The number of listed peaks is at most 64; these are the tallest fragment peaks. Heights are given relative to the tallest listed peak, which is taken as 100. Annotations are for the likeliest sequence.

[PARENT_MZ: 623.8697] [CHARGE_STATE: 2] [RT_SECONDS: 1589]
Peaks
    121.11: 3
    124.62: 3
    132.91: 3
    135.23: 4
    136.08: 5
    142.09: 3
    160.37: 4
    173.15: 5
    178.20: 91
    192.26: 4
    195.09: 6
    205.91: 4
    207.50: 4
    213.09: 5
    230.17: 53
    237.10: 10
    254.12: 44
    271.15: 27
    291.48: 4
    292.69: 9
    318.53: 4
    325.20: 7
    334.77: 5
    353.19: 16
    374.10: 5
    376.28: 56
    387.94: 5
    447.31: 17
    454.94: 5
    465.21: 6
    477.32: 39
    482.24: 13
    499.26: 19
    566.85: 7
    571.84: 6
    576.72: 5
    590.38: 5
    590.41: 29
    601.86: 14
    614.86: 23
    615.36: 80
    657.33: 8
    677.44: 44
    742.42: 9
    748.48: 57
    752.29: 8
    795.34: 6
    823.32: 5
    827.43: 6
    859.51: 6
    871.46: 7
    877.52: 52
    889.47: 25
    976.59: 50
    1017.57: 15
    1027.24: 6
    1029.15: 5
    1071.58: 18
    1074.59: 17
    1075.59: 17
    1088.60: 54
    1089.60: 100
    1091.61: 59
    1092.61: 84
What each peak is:
376.28  y1 +K[TMT6plex]
477.32  y2 +T
590.41  y3 +I
677.44  y4 +S
748.48  y5 +A
877.52  y6 +E
976.59  y7 +V
566.85  y8²⁺ +R
271.15  b2 +NR
499.26  b4 +VE
657.33  b6 +AS
871.46  b8 +IT
859.51  y6-H2O
254.12  b2-NH3
353.19  b3-NH3
482.24  b4-NH3
614.86  precursor-H2O²⁺
615.36  precursor-NH3²⁺
230.17  whole tag
Possible sequences:
  NRVEASITK[TMT6plex], 99%
Chemical formula: C50[13C]4H96N15[15N]O17
Monoisotopic mass: 1245.7244 Da
Explained intensity: 48%
Backbone bonds with an ion: 8 of 8
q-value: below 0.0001
Observed mass: 1245.725 Da

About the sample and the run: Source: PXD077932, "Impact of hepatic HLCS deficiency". Sample origin: Mus musculus. Sample details: run type: fraction series; material: liver; genotype: Hlcs floxed; time: 24 h fasted; tmt mix: eGFP-injected control and iCre-injected Hlcs liver knockout; fraction: 12. Digestion: trypsin. How were the spectra acquired? On Orbitrap Fusion Lumos, using HCD.